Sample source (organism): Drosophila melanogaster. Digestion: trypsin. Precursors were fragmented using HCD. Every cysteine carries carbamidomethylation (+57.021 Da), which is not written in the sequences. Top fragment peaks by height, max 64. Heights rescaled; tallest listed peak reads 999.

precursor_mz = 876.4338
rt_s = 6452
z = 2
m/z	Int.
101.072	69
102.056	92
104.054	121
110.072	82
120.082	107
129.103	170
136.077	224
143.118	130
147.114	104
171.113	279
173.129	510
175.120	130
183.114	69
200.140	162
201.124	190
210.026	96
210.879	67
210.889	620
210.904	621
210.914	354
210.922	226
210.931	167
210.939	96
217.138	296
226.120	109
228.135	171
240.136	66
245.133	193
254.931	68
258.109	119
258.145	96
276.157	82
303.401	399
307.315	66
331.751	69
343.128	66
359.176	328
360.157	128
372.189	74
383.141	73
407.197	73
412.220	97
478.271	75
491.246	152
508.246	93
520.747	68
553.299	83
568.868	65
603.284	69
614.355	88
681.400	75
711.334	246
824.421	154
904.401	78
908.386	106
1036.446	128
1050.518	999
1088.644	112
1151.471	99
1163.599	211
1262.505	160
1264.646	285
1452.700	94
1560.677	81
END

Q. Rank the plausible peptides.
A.
1) VAEGMTLPELGYTQDK | firm, 99%

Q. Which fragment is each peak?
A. {"101.07": "imm Q", "102.06": "imm E", "104.05": "imm M", "129.10": "y1-H2O", "136.08": "imm Y", "143.12": "a2", "147.11": "y1", "171.11": "b2", "258.11": "internal-AEG", "372.19": "y3-H2O", "491.25": "y4", "711.33": "y6", "824.42": "y7", "1050.52": "y9", "1163.60": "y10", "1264.65": "y11", "1452.70": "y13"}

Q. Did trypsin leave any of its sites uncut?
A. It has none.

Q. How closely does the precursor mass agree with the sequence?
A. Taking 876.4297 as the calculated m/z, the error equals +4.7 ppm.